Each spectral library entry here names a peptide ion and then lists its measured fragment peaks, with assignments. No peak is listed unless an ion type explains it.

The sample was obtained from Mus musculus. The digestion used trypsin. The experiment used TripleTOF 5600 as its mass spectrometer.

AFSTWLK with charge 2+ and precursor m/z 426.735
1) 120.082/999 "imm F"
2) 121.084/56 "imm F 13C"
3) 147.112/151 "y_1"
4) 159.093/499 "imm W"
5) 191.118/541 "a_2"
6) 260.199/150 "y_2"
7) 417.732/107 "precursor-H2O(2+)"
8) 446.273/64 "y_3"
9) 547.323/48 "y_4"
10) 616.341/43 "y_5-H2O"
11) 634.354/918 "y_5"
12) 763.411/85 "y_6-H2O"
13) 781.418/43 "y_6"
Conf.: 99%

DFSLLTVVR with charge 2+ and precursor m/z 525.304
1) 120.082/299 "imm F"
2) 235.107/692 "a_2"
3) 263.106/396 "b_2"
4) 332.128/495 "b_3-H2O"
5) 350.132/297 "b_3"
6) 445.204/297 "b_4-H2O"
7) 474.299/692 "y_4"
8) 587.395/999 "y_5"
9) 700.466/594 "y_6"
10) 787.502/495 "y_7"
Conf.: 99%